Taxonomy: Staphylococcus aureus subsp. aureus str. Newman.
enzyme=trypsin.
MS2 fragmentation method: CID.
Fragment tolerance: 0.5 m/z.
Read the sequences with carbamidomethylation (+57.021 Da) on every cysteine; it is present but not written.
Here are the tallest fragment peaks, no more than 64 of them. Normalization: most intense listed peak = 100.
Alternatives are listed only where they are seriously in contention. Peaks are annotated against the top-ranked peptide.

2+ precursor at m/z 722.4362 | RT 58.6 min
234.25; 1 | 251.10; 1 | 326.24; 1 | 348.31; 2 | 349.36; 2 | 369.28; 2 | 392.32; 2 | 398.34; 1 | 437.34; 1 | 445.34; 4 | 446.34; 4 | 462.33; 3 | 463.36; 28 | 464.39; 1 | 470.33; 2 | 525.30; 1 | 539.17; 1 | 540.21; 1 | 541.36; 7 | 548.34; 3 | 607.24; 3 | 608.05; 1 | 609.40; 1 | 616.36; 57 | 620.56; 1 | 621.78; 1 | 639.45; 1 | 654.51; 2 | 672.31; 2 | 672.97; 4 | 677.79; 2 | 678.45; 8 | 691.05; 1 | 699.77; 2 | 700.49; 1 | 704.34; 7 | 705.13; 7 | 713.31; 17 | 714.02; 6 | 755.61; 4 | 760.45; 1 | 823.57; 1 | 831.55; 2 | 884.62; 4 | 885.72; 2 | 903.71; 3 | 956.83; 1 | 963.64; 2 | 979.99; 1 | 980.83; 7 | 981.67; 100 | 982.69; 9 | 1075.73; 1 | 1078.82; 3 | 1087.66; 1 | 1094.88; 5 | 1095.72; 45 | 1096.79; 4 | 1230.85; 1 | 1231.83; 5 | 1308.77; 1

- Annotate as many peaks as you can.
  y9 (981.67) | y11++ (616.36) | y10 (1095.72) | b4 (463.36) | precursor-H2O++ (713.31) | y9 isotope (982.69) | y5 (541.36) | y12++ (672.97) | y10 isotope (1096.79) | b4-H2O (445.34) | y7 (755.61) | y8 (884.62) | b8 (903.71) | y10-NH3 (1078.82) | y10++ (548.34) | y6 (654.51) | y3 (369.28) | b3 (349.36) | y4 (470.33) | b10 (1075.73) | b4 isotope (464.39)

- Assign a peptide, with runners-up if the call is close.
  VIK[+8.0142]NPETIATAIR[+10.0083]
P(correct): 0.99

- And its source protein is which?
  Threonine synthase (thrC, A0A0H3KG89), residues 230 to 242.

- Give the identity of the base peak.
  The peak at m/z 981.67 is y9: the last 9 residues (PETIATAIR), charge 1+.

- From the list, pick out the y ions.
  y3, y4, y5, y6, y7, y8, y9, y10, y11 and y12.